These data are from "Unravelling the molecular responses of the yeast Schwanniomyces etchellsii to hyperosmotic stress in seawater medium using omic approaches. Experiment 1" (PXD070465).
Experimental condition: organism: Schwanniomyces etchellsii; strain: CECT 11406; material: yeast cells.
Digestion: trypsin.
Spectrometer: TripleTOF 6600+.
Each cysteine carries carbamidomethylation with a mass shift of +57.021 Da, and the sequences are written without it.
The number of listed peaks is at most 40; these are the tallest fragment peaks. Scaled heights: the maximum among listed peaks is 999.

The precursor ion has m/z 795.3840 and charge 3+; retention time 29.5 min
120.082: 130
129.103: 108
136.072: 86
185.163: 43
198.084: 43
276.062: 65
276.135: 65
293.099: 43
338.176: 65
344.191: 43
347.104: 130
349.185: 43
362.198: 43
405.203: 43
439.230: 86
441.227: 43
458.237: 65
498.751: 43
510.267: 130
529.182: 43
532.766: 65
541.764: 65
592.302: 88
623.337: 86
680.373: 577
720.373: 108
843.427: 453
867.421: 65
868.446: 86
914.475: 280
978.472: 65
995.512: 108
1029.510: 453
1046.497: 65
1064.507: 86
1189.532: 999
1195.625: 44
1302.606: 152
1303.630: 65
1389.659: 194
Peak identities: imm(F) at 120.082, b2-H2O+ at 198.084, FQ internal at 276.135, y2+ at 338.176, b3+ at 344.191, CDA internal at 347.104, y3+ at 439.230, y4+ at 510.267, b10-H2O++ at 532.766, b10++ at 541.764, b5+ at 592.302, y6+ at 680.373, b7+ at 720.373, y7+ at 843.427, b8+ at 867.421, y8+ at 914.475, b9-NH3+ at 978.472, b9+ at 995.512, y9+ at 1029.510, b10-H2O+ at 1064.507, y10+ at 1189.532, b11+ at 1195.625, y11+ at 1302.606, y12+ at 1389.659
Putative IDs:
1) TNKFTGAFQSICDAYGIATYR | 99%
Modified residues: only the fixed ones
Elemental formula: C106H158N28O33S
Calculated mass: 2383.1267 Da
Error: +1.5 ppm
Intensity explained: 82%
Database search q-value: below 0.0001
Observed mass: 2383.130 Da